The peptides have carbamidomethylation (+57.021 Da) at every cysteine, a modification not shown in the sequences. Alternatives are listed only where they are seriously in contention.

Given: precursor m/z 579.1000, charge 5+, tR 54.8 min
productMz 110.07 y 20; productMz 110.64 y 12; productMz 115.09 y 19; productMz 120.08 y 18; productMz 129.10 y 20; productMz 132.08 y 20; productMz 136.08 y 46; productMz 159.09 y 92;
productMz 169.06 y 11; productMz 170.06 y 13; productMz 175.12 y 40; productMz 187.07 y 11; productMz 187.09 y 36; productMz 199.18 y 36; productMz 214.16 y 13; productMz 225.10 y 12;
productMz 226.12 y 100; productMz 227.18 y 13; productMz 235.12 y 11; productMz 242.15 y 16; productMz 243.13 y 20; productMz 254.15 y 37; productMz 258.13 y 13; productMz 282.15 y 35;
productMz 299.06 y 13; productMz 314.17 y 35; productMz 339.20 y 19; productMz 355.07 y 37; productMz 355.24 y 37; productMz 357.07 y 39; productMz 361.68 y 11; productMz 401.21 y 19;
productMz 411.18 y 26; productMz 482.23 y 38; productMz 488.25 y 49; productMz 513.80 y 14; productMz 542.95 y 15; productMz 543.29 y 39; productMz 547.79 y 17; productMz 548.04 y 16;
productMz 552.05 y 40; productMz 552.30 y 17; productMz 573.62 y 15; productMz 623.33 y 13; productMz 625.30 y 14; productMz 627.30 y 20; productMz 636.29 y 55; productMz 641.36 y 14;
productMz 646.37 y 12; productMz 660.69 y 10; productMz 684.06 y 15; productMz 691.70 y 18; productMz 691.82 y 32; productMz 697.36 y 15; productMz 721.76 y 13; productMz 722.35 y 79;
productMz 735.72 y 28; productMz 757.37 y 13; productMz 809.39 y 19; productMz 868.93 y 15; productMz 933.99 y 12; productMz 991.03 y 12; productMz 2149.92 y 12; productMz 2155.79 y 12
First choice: EGLEAWPQLLQLLQHSTHSPHSPER selected as M+1
Match probability: 0.90
Mods: none; Formula: C128H196N38O39; Calculated monoisotopic mass: 2889.4522 Da; Share of listed intensity explained: 60%; Bonds covered: 11 of 24; Order not shown by the fragments: E1-G2, L3-W6, P7-Q8, L10-Q14, H15-H18, P23-E24
Marked peaks:
110.07  imm(H)
159.09  imm(W)
169.06  b2-H2O
175.12  y1
187.07  b2
199.18  internal LL-CO
214.16  internal QL-CO
225.10  internal HS
226.12  internal PQ
227.18  internal LL
235.12  internal PH
242.15  internal QL
243.13  internal LE
258.13  internal AW
282.15  b3-H2O
314.17  internal LEA
339.20  internal PQL
355.24  internal QLL
361.68  y6++
401.21  y3
411.18  b4-H2O
482.23  b5-H2O
488.25  y4
625.30  y5
627.30  y11-H2O++
636.29  y11++
660.69  y17+++
691.82  y12-NH3++
722.35  y6
735.72  y19+++
809.39  y7
868.93  y15-NH3++
933.99  y16++

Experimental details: The sample analysed here came from Homo sapiens. Digested with trypsin. Fragmentation method: HCD.